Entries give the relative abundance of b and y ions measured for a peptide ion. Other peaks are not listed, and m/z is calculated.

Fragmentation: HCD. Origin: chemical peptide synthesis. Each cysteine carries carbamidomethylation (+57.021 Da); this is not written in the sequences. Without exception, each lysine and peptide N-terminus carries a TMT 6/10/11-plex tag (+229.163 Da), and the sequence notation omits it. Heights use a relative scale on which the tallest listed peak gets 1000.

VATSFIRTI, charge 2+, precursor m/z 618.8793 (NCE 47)
<peaks>
132.102 [100] [y1+]
233.150 [70] [y2+]
329.239 [580] [b1+]
389.251 [150] [y3+]
400.276 [330] [b2+]
501.323 [410] [b3+]
502.335 [120] [y4+]
502.808 [70] [b7++]
553.332 [30] [b8++]
588.355 [1000] [b4+]
649.403 [80] [y5+]
735.424 [450] [b5+]
736.435 [210] [y6+]
837.483 [60] [y7+]
848.508 [110] [b6+]
908.520 [180] [y8+]
</peaks>

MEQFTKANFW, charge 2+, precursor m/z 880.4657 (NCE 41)
<peaks>
205.097 [90] [y1+]
352.166 [50] [y2+]
361.211 [530] [b1+]
490.253 [890] [b2+]
612.347 [350] [b6++]
618.312 [1000] [b3+]
647.865 [190] [b7++]
704.887 [360] [b8++]
765.380 [680] [b4+]
778.421 [80] [b9++]
866.428 [390] [b5+]
894.503 [170] [y5+]
995.551 [230] [y6+]
1223.686 [60] [b6+]
1270.678 [50] [y8+]
</peaks>

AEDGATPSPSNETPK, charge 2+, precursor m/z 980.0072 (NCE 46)
<peaks>
301.207 [420] [b1+]
376.276 [390] [y1+]
430.250 [350] [b2+]
473.328 [1000] [y2+]
545.277 [980] [b3+]
574.376 [100] [y3+]
602.298 [620] [b4+]
673.335 [470] [b5+]
703.419 [20] [y4+]
774.383 [200] [b6+]
817.462 [10] [y5+]
871.436 [20] [b7+]
904.494 [10] [y6+]
958.468 [40] [b8+]
1001.547 [30] [y7+]
</peaks>

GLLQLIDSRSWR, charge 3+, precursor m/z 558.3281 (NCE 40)
<peaks>
175.119 [310] [y1+]
287.192 [40] [b1+]
302.669 [20] [y4++]
346.185 [1000] [y5++]
361.198 [40] [y2+]
403.699 [20] [y6++]
448.230 [130] [y3+]
460.241 [10] [y7++]
516.783 [10] [y8++]
641.418 [400] [b4+]
656.893 [20] [b10++]
691.363 [60] [y5+]
693.896 [20] [y11++]
749.933 [30] [b11++]
754.502 [150] [b5+]
806.390 [20] [y6+]
867.586 [20] [b6+]
919.474 [20] [y7+]
982.613 [80] [b7+]
</peaks>

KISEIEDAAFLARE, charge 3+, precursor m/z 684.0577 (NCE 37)
<peaks>
148.060 [40] [y1+]
294.218 [350] [b1++]
304.162 [70] [y2+]
350.760 [200] [b2++]
375.199 [110] [y3+]
394.276 [290] [b3++]
458.797 [980] [b4++]
488.283 [120] [y4+]
515.339 [260] [b5++]
579.860 [240] [b6++]
587.428 [90] [b1+]
635.351 [220] [y5+]
637.374 [1000] [b7++]
672.892 [550] [b8++]
706.388 [140] [y6+]
708.411 [630] [b9++]
777.425 [470] [y7+]
781.945 [130] [b10++]
787.544 [20] [b3+]
838.487 [20] [b11++]
874.006 [20] [b12++]
892.452 [180] [y8+]
916.587 [50] [b4+]
1021.495 [140] [y9+]
1029.671 [10] [b5+]
1134.579 [100] [y10+]
1263.622 [30] [y11+]
1350.654 [70] [y12+]
1463.738 [30] [y13+]
</peaks>

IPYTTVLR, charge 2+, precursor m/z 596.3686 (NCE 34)
<peaks>
175.119 [200] [y1+]
288.203 [10] [y2+]
343.254 [700] [b1+]
425.245 [20] [y7++]
488.319 [10] [y4+]
589.367 [30] [y5+]
603.370 [30] [b3+]
704.418 [30] [b4+]
752.430 [20] [y6+]
805.466 [120] [b5+]
849.483 [1000] [y7+]
904.534 [90] [b6+]
1017.618 [60] [b7+]
</peaks>

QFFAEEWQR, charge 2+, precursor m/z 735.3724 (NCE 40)
<peaks>
175.119 [920] [y1+]
303.178 [170] [y2+]
358.229 [1000] [b1+]
489.257 [440] [y3+]
505.297 [490] [b2+]
618.299 [220] [y4+]
652.366 [410] [b3+]
723.403 [330] [b4+]
747.342 [50] [y5+]
818.379 [90] [y6+]
852.445 [340] [b5+]
965.448 [100] [y7+]
981.488 [240] [b6+]
1112.516 [110] [y8+]
1167.567 [10] [b7+]
</peaks>

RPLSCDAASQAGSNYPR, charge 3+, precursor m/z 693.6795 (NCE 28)
<peaks>
479.753 [667] [b6++]
515.271 [167] [b7++]
550.790 [250] [b8++]
594.306 [167] [b9++]
658.335 [250] [b10++]
693.854 [1000] [b11++]
764.369 [250] [y7+]
822.902 [83] [b14++]
892.427 [83] [y8+]
904.433 [167] [b15++]
979.459 [167] [y9+]
1050.496 [83] [y10+]
1121.533 [167] [y11+]
</peaks>

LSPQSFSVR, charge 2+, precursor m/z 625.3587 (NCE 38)
<peaks>
175.119 [1000] [y1+]
274.187 [80] [y2+]
343.254 [670] [b1+]
361.219 [70] [y3+]
410.719 [30] [y7++]
430.286 [680] [b2+]
508.288 [70] [y4+]
527.339 [10] [b3+]
595.320 [90] [y5+]
655.398 [290] [b4+]
723.378 [40] [y6+]
742.430 [300] [b5+]
820.431 [440] [y7+]
889.498 [150] [b6+]
907.463 [510] [y8+]
976.530 [190] [b7+]
</peaks>

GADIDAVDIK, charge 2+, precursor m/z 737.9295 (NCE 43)
<peaks>
287.192 [220] [b1+]
358.229 [160] [b2+]
376.276 [490] [y1+]
473.256 [1000] [b3+]
489.360 [660] [y2+]
586.340 [90] [b4+]
604.387 [140] [y3+]
701.367 [580] [b5+]
703.455 [40] [y4+]
772.404 [210] [b6+]
774.492 [100] [y5+]
871.472 [80] [b7+]
889.519 [40] [y6+]
986.499 [260] [b8+]
1002.603 [30] [y7+]
1099.583 [20] [b9+]
1117.630 [20] [y8+]
</peaks>

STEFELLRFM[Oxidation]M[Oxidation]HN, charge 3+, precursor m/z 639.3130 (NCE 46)
<peaks>
133.061 [220] [y1+]
270.120 [280] [y2+]
317.202 [200] [b1+]
417.155 [20] [y3+]
418.250 [260] [b2+]
547.292 [1000] [b3+]
603.340 [570] [b8++]
676.874 [230] [b9++]
694.361 [390] [b4+]
750.392 [60] [b10++]
823.404 [550] [b5+]
936.488 [230] [b6+]
1049.572 [90] [b7+]
</peaks>

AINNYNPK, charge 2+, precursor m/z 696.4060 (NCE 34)
<peaks>
301.207 [390] [b1+]
376.276 [110] [y1+]
414.291 [280] [b2+]
473.328 [1000] [y2+]
528.334 [150] [b3+]
587.371 [220] [y3+]
642.377 [220] [b4+]
750.435 [120] [y4+]
805.441 [200] [b5+]
864.478 [100] [y5+]
919.484 [450] [b6+]
978.521 [210] [y6+]
1016.536 [20] [b7+]
1091.605 [120] [y7+]
</peaks>